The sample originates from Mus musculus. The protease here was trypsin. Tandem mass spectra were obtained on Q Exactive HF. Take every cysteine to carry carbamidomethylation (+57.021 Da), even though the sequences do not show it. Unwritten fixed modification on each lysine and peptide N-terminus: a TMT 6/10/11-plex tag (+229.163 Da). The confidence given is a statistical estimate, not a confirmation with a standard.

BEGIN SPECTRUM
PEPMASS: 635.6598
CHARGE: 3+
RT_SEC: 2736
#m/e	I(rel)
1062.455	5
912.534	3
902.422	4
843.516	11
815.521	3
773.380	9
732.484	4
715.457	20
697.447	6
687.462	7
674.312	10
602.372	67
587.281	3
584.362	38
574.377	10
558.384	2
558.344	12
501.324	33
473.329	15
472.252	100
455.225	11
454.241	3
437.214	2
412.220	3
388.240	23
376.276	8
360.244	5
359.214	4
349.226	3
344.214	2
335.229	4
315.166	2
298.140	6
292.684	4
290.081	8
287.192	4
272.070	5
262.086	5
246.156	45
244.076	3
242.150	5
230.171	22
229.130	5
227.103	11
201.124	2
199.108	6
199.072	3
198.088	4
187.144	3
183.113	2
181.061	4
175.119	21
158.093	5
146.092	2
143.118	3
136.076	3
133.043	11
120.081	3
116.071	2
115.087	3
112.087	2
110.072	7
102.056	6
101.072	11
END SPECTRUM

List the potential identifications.
GTLTLQCEVSDPEAR, probability 99%

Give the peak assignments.
immonium Q 101.072, immonium E 102.056, immonium R-NH3 112.087, immonium C(cam) 133.043, y1-NH3 158.093, y1 175.119, int. PE-CO 199.108, int. PE 227.103, y2-NH3 229.130, cleaved tag 230.171, int. LQ 242.150, y2 246.156, int. CE-CO 262.086, int. CE-H2O 272.070, b1 287.192, int. CE 290.081, int. PEA 298.140, a2 360.244, b2 388.240, y4-H2O 454.241, y4-NH3 455.225, y4 472.252, a3 473.329, b3 501.324, a4 574.377, b4-H2O 584.362, y5 587.281, b4 602.372, y6 674.312, a5 687.462, b5-H2O 697.447, b5 715.457, y7 773.380, a6 815.521, b6 843.516, y8 902.422, y9 1062.455

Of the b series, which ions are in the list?
b1, b2, b3, b4, b5 and b6.

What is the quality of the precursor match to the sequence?
m/z (calc) = 635.6577; error = +3.3 ppm.

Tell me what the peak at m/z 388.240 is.
Assignment for m/z 388.240: b2, i.e. the first 2 residues (GT), charge 1+.

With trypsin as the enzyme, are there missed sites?
Zero missed sites.